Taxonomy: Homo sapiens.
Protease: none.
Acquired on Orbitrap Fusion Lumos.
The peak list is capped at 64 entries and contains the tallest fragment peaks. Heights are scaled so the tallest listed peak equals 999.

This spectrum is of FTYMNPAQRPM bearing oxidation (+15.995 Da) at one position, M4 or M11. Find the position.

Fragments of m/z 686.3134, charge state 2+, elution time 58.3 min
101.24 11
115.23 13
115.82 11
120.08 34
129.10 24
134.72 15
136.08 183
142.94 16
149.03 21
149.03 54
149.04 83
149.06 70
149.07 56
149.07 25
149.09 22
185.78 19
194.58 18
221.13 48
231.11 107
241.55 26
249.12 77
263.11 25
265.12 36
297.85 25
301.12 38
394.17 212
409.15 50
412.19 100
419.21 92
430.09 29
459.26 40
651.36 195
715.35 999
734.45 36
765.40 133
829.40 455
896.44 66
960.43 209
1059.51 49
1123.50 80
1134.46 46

Ion evidence (y3 at 419.21, y6 at 715.35 and y7 at 829.40) fits M11, not M4. It sits on M11: FTYMNPAQRPM(ox).

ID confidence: almost certain, 99%
Assignments: 120.08 = F immonium, 136.08 = Y immonium, 221.13 = a2, 231.11 = b2-18, 249.12 = b2, 263.11 = y2, 265.12 = internal TY, 394.17 = b3-18, 409.15 = internal YMN, 412.19 = b3, 419.21 = y3, 651.36 = y6-64, 715.35 = y6, 765.40 = y7-64, 829.40 = y7, 896.44 = y8-64, 960.43 = y8, 1123.50 = y9